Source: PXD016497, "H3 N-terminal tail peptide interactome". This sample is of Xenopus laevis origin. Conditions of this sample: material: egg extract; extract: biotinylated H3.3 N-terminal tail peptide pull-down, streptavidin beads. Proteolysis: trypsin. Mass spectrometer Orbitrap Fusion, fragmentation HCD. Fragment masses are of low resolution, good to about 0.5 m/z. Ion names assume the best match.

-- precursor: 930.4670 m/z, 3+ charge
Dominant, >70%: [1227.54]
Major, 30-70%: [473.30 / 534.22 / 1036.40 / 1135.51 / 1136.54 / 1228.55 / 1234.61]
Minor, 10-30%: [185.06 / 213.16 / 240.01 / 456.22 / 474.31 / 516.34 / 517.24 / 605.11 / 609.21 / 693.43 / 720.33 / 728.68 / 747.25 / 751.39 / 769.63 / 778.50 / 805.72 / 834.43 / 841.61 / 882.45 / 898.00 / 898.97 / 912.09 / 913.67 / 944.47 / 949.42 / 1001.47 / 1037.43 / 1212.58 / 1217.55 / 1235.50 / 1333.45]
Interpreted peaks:
517.24 → y5
747.25 → y7 +TE
834.43 → y8 +S
949.42 → y9 +D
1036.40 → y10 +S
1135.51 → y11 +V
1234.61 → y12 +V
1217.55 → b13
609.21 → b13++
693.43 → b15++ +PA
728.68 → b16++ +A
778.50 → b17++ +V
769.63 → b17-H2O++
912.09 → b20-H2O++
1001.47 → a11
720.33 → b16-NH3++ or b16-H2O++
1037.43 → y10 isotope
1136.54 → y11 isotope
1235.50 → y12 isotope
Proposed sequence: KSPGVSLDGSTSTPAAVVVSDSTEAAEAR
Posterior probability: 90%
Alternatives: none in contention
Matched intensity: 46%; Bonds covered: 10 of 28; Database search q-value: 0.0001; Residues the ladder does not order: K1-T13, P14-A15, T23-E24, A25-R29